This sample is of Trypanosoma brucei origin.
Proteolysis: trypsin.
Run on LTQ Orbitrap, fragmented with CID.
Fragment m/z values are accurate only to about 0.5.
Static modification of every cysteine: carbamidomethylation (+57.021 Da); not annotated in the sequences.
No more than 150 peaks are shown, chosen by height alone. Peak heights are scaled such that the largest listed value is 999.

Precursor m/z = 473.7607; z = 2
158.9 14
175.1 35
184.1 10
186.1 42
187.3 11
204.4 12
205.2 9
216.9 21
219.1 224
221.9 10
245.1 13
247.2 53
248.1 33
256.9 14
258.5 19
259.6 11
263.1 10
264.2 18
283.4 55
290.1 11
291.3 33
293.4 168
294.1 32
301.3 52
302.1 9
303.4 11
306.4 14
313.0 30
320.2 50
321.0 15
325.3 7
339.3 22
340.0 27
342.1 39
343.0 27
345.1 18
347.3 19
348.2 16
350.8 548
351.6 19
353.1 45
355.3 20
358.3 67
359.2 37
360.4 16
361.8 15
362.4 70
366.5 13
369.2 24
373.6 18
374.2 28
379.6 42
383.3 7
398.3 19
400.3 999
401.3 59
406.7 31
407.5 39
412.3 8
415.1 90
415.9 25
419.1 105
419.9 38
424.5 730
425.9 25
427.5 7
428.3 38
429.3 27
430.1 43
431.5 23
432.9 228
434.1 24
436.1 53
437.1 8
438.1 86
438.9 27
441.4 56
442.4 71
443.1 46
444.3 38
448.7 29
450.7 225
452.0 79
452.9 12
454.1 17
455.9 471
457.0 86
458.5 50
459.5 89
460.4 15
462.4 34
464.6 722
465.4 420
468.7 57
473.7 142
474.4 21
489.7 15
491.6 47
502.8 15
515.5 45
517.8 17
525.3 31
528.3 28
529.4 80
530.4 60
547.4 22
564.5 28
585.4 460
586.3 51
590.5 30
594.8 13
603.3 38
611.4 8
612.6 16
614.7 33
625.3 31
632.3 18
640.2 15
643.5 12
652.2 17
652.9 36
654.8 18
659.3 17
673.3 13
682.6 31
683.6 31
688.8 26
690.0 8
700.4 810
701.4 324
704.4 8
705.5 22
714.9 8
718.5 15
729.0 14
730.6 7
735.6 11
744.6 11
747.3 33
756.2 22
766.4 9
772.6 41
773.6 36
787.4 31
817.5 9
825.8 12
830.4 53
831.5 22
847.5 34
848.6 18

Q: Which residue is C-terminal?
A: R = arginine.

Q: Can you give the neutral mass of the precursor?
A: 945.507 Da, calculated as (m/z − 1.00728) × 2.

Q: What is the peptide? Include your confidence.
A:
- VFDGKPQR (prob. 99%)

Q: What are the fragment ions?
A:
175.1 → y1
219.1 → a2
247.2 → b2
293.4 → y5++
350.8 → y6++
400.3 → y3
419.1 → b4
424.5 → y7++
464.6 → precursor-H2O++
528.3 → y4
547.4 → b5
585.4 → y5
586.3 → y5 iso1
700.4 → y6
701.4 → y6 iso1
847.5 → y7
848.6 → y7 iso1

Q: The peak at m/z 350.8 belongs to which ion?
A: At m/z 350.8: y6++, corresponding to the last 6 residues (DGKPQR), charge 2+.

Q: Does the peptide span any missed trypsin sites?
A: There are none.